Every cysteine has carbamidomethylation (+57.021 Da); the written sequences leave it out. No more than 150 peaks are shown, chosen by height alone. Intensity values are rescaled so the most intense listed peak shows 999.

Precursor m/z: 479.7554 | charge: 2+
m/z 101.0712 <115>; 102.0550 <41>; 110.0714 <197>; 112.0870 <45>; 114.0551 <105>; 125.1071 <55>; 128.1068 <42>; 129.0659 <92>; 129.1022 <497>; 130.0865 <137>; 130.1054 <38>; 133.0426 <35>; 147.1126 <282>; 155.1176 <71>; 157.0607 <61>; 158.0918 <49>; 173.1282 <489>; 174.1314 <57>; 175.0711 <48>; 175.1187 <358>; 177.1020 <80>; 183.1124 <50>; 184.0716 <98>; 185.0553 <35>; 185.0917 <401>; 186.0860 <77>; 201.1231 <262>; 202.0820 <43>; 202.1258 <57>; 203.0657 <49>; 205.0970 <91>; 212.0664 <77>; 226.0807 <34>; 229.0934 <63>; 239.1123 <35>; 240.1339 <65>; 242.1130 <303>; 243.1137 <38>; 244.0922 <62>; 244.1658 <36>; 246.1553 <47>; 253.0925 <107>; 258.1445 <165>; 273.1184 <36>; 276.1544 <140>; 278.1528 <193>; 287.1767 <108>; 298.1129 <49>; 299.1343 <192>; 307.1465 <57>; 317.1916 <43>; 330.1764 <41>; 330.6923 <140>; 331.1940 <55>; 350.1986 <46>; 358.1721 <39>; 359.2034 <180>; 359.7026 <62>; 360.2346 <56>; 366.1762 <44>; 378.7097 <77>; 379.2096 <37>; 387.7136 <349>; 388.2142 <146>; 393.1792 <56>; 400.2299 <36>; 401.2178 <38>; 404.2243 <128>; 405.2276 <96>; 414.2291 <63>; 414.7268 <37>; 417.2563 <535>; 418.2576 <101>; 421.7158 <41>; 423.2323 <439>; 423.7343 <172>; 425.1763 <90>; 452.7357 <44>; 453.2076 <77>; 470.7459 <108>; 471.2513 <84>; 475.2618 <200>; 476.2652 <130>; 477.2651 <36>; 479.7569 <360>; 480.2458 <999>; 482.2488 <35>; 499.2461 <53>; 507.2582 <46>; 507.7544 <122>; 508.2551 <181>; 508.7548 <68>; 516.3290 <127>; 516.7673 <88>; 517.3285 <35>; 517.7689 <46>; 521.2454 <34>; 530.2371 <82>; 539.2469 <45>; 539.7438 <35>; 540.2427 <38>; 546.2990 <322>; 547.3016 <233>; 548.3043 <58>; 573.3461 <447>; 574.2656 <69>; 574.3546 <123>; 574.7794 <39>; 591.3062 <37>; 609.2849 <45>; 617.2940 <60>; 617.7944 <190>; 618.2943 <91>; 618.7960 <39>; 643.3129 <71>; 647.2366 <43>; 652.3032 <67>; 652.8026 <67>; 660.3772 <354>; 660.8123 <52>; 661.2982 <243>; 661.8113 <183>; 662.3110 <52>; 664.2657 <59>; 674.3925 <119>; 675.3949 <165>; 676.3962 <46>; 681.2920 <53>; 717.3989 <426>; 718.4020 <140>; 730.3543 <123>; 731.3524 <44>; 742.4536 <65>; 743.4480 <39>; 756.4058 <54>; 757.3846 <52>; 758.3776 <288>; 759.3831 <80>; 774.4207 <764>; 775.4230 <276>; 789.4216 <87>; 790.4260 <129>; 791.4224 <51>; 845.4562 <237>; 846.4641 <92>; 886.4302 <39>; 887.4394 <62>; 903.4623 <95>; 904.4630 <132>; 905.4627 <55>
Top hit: (+42.01)-AAGGSGVGGKR, probability 99%
PTMs: acetylation on the N-terminus; Elemental formula: C38H67N15O14; Theoretical neutral mass: 957.4992 Da; Error: -3.1 ppm; Share of listed intensity explained: 44%; Organism: Homo sapiens
Fragment matches: 175.12 y1 | 360.23 y3 | 417.26 y4 | 516.33 y5 | 573.35 y6 | 287.18 y6++ | 660.38 y7 | 330.69 y7++ | 717.40 y8 | 359.20 y8++ | 774.42 y9 | 387.71 y9++ | 845.46 y10 | 423.23 y10++ | 114.06 b1 | 185.09 b2 | 242.11 b3 | 299.13 b4 | 158.09 y1-NH3 | 400.23 y4-NH3 | 350.20 y8-H2O++ | 756.41 y9-H2O | 378.71 y9-H2O++ | 414.23 y10-H2O++ | 425.18 b6-H2O | 470.75 p-H2O++ | 479.76 p++ | 101.07 internal AG-CO | 129.07 internal AG | 184.07 internal GGS-H2O | 186.09 internal AGG | 202.08 internal GGS | 273.12 internal AGGS | 112.09 imm. R-NH3 | 243.11 b3 isotope | 331.19 y7++ isotope | 359.70 y8++ isotope | 379.21 y9-H2O++ isotope | 388.21 y9++ isotope | 414.73 y10-H2O++ isotope | 418.26 y4 isotope | 423.73 y10++ isotope | 471.25 p-H2O++ isotope | 517.33 y5 isotope | 574.35 y6 isotope | 718.40 y8 isotope | 775.42 y9 isotope | 846.46 y10 isotope
Likely co-fragmented peptide: LSSDQNDKAASAAR (3+), giving 201.12 b2 | 246.16 y2 | 317.19 y3 | 404.22 y4 | 475.26 y5 | 546.30 y6 | 674.39 y7 | 789.42 y8 | 903.46 y9

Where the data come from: The sample material stems from Homo sapiens. Sample conditions: material: cell line; strain: PEO4. Digest: trypsin. Fragmentation by HCD.